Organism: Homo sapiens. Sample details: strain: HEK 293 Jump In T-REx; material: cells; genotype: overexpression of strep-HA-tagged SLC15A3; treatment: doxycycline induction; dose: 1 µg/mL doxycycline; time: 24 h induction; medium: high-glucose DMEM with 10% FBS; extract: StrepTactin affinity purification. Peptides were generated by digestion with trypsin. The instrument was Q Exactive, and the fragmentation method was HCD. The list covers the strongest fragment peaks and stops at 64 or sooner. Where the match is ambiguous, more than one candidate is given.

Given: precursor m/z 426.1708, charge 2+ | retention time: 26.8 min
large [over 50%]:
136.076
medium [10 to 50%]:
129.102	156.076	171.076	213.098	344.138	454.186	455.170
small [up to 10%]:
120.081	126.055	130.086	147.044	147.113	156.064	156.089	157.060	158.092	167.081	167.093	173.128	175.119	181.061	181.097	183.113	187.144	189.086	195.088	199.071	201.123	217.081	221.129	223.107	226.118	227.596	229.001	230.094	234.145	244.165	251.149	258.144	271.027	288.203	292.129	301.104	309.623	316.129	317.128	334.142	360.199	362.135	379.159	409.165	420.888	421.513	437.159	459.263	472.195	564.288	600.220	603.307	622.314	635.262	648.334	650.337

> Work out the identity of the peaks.
156.076  y1 +H
213.098  y2 +G
344.138  y3 +M
472.195  y4 +Q
635.262  y5 +Y
217.081  b2 +ES
195.088  y2-H2O
454.186  y4-H2O
455.170  y4-NH3
309.623  y5-NH3++
199.071  b2-H2O
362.135  b3-H2O
189.086  a2
292.129  internal-YQ
317.128  internal-QMG
379.159  internal-SYQ
136.076  imm(Y)

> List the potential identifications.
ESYQMGH, probability 98%